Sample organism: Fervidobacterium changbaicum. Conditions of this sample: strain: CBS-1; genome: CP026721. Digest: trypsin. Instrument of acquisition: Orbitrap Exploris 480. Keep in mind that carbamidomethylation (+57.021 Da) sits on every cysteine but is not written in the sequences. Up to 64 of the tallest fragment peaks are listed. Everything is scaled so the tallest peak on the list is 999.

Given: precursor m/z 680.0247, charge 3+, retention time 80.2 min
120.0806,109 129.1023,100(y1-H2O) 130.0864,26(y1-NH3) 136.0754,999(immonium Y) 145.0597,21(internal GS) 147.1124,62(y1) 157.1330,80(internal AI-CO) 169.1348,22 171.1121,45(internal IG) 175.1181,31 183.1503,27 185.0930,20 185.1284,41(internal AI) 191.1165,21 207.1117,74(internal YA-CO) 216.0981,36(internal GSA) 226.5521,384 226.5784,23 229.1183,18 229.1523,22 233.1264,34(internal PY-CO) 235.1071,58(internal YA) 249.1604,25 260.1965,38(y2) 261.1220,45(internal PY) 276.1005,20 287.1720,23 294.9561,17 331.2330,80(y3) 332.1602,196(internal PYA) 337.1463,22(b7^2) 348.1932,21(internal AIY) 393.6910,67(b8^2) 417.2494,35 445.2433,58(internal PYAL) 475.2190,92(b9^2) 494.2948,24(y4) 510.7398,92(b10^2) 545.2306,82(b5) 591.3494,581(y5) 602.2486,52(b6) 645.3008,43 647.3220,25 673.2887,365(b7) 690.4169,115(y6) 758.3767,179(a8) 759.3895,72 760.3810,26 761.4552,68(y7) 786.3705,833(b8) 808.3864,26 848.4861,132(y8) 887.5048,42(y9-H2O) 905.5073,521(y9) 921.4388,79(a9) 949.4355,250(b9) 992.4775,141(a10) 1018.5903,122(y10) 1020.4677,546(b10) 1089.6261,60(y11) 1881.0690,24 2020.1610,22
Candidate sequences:
- RDGTDGAIYAIGSAVPYALK, probability 99%
Modified residues: none
Theoretical neutral mass: 2037.0531 Da
Mass error: -0.4 ppm
Bond coverage: 15 of 19
Organism: Fervidobacterium changbaicum
Termini: one end was not made by the enzyme
Stretches of unproven order: R1-D5